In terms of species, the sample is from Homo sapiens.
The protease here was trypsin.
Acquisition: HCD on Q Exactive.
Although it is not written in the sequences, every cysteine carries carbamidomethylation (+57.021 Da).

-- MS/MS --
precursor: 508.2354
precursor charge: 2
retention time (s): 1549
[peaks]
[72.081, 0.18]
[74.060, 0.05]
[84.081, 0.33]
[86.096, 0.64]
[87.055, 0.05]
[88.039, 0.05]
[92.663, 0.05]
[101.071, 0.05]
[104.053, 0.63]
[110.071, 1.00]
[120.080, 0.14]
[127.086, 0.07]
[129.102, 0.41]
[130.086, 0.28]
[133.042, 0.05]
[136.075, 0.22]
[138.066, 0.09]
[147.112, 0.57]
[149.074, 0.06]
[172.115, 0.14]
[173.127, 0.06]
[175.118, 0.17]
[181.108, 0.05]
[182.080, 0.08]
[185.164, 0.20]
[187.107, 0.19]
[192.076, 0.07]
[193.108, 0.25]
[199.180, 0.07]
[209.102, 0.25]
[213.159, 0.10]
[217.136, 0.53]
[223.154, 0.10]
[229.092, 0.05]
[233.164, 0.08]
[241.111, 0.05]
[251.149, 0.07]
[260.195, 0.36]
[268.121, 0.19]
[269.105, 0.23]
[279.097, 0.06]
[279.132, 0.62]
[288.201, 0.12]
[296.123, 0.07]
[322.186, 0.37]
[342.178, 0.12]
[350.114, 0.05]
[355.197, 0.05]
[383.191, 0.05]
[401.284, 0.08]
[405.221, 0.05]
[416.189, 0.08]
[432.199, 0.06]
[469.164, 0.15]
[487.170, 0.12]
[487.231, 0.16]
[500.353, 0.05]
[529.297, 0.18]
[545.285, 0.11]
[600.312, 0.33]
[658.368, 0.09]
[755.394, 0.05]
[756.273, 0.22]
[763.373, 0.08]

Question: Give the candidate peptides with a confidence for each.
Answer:
* HMW[Dioxidation]PGDIK	fairly high

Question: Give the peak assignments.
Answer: y1 (147.112); y2 (260.195); y5 (529.297); b2 (269.105); b3 (487.170); b6 (756.273); y1-H2O (129.102); y1-NH3 (130.086); b3-H2O (469.164); a2 (241.111); PGDI internal (383.191); K-NH3 immonium (84.081); L/I immonium (86.096); D immonium (88.039); M immonium (104.053); H immonium (110.071)

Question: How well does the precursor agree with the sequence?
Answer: theoretical_mz=508.2369; error=-3.0 ppm.

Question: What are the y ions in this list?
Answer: y1, y2 and y5.